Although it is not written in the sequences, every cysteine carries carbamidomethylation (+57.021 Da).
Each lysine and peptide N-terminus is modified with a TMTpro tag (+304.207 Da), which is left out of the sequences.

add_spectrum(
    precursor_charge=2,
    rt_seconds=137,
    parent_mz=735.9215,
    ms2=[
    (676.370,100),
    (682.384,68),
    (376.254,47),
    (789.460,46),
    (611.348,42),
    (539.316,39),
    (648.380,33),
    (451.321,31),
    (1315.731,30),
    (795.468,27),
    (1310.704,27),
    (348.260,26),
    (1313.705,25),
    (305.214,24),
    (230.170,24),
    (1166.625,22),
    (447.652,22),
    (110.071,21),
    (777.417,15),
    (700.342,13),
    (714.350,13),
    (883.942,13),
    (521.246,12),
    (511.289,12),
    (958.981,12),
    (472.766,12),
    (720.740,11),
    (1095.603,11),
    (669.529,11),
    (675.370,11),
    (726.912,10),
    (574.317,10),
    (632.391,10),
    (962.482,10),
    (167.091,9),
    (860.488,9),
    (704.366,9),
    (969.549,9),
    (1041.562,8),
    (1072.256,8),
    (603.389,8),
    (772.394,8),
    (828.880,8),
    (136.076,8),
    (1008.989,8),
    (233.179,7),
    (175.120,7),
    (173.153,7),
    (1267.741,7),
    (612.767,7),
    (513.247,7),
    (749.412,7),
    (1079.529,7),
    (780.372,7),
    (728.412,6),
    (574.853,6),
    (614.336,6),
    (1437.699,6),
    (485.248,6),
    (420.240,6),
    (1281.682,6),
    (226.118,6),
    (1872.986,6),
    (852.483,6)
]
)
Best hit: AYHLACK (prob. 99%)
Modified residues: only the fixed ones
Molecular formula: C54[13C]14H109N13[15N]4O16S
Calculated mass: 1469.8310 Da
Mass error: -1.7 ppm
Share of listed intensity explained: 52%
Cleavages seen: 6 of 6
Protein's organism: Homo sapiens
Neutral mass: 1469.828 Da
Identified fragments: 110.071 = imm(H), 136.076 = imm(Y), 305.214 = cleaved tag, 348.260 = a1, 376.254 = b1, 451.321 = y1, 485.248 = internal YHLA, 539.316 = b2, 611.348 = y2, 648.380 = a3, 676.370 = b3, 682.384 = y3, 726.912 = prec-H2O++, 789.460 = b4, 795.468 = y4, 860.488 = b5, 1095.603 = y6

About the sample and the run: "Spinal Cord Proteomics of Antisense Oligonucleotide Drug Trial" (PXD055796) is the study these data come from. Sample source (organism): Homo sapiens. Sample details: run type: fraction series; material: spinal cord tissue; extract: high-pH reversed-phase peptide fraction; fraction: 23. The protease here was trypsin. Instrument: Orbitrap Astral (fragmentation by HCD).